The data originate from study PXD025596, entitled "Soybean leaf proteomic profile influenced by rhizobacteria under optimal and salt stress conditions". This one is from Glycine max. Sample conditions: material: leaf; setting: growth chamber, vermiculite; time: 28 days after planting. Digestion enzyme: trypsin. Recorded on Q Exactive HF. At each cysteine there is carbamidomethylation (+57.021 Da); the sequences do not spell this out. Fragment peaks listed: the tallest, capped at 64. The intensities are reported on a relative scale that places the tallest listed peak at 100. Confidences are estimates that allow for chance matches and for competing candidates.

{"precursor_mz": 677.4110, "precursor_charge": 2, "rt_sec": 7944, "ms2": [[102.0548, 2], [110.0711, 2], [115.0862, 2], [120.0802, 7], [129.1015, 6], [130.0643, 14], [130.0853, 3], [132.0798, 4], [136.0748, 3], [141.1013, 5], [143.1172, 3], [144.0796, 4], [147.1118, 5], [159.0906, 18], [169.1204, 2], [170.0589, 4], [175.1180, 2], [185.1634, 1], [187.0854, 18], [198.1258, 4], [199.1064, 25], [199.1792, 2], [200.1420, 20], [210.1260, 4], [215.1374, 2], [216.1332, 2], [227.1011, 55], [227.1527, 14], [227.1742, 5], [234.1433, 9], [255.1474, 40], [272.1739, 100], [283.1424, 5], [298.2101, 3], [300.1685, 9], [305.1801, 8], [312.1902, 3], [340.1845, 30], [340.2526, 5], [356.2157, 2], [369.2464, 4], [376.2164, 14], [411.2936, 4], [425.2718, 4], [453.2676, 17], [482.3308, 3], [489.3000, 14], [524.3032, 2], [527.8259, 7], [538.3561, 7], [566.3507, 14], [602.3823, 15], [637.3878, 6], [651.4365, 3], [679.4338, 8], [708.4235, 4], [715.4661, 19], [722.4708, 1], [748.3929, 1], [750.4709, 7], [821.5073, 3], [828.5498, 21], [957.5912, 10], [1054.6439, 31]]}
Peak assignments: 272.1739 a2 | 227.1011 internal-PE | 1054.6439 y10 | 340.1845 internal-IPE | 199.1064 internal-PE-CO | 828.5498 y8 | 715.4661 y7 | 159.0906 imm W | 453.2676 internal-IPEI | 602.3823 y6 | 489.3000 y5 | 566.3507 internal-PEILL | 376.2164 y4 | 957.5912 y9 | 234.1433 y2 | 300.1685 b2 | 305.1801 y3 | 679.4338 internal-PEILLL | 527.8259 y10²⁺ | 129.1015 y1-H2O | 147.1118 y1 | 227.1742 internal-IL | 411.2936 internal-LLLA | 369.2464 internal-LLAA | 298.2101 internal-LLA | 130.0853 y1-NH3 | 216.1332 y2-H2O | 199.1792 internal-IL-CO | 356.2157 internal-EIL | 102.0548 imm E
ID: WIPEILLLAASK
Conf.: almost certain
Modified residues: none
Intensity explained: 69%
Bonds covered: 10 of 11
Order taken from the database: W1-I2